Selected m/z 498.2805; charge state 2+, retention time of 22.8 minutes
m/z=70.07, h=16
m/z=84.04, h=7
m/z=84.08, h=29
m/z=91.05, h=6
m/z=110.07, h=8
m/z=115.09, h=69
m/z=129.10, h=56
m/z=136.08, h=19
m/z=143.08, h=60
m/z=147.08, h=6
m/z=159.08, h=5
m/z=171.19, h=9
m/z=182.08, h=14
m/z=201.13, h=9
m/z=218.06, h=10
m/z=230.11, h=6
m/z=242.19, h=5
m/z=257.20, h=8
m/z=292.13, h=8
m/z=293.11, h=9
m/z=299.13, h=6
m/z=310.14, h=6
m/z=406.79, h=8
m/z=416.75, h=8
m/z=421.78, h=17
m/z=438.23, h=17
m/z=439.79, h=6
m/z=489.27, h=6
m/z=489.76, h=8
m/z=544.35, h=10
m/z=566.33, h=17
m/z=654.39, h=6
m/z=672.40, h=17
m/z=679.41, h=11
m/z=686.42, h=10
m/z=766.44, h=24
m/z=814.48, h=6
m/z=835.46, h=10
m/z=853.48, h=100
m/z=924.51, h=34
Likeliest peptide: AASSLKKQY - 99%
Modified residues: none
Calculated monoisotopic mass: 994.5447 Da
Share of listed intensity explained: 72%
Order taken from the database: none
Fragment ions:
- 853.48: y7
- 115.09: a2
- 143.08: b2
- 924.51: y8
- 84.08: imm K-NH3
- 766.44: y6
- 136.08: imm Y
- 566.33: y4
- 438.23: y3
- 182.08: y1
- 679.41: y5
- 835.46: y7-H2O
- 686.42: b7
- 293.11: y2-NH3
- 489.76: p-NH3++
- 257.20: int(KK)
- 292.13: y2-H2O
- 84.04: imm Q-NH3
- 310.14: y2
- 230.11: b3
- 814.48: b8
- 489.27: p-H2O++
- 299.13: b4-H2O
- 242.19: int(LK)
- 159.08: int(AS)

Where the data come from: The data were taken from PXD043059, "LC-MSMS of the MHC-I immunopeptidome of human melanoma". Derived from Homo sapiens. Conditions of this sample: extract: MHC class I immunoprecipitated peptides. Protease: none. MS instrument: orbitrap.